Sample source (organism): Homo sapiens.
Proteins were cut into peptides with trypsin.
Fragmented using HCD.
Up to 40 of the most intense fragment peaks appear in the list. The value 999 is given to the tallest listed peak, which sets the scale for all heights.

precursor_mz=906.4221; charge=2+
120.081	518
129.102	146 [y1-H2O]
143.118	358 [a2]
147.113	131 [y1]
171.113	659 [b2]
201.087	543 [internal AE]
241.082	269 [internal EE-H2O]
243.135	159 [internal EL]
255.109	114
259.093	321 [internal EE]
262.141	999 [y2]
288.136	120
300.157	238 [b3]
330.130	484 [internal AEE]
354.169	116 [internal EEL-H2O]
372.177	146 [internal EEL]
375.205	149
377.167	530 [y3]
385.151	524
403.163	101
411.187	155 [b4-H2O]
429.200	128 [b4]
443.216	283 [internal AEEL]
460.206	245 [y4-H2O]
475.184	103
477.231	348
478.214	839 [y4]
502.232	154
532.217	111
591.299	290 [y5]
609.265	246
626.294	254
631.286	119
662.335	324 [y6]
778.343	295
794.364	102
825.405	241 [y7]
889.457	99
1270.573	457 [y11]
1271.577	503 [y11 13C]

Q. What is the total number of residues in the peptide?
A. It contains 16 residues.

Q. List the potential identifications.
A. VAEELGMQEYAITN(deam)DK
Probability correct: 99%

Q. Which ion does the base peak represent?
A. m/z 262.141, ion y2, the last 2 residues (DK), charge 1+.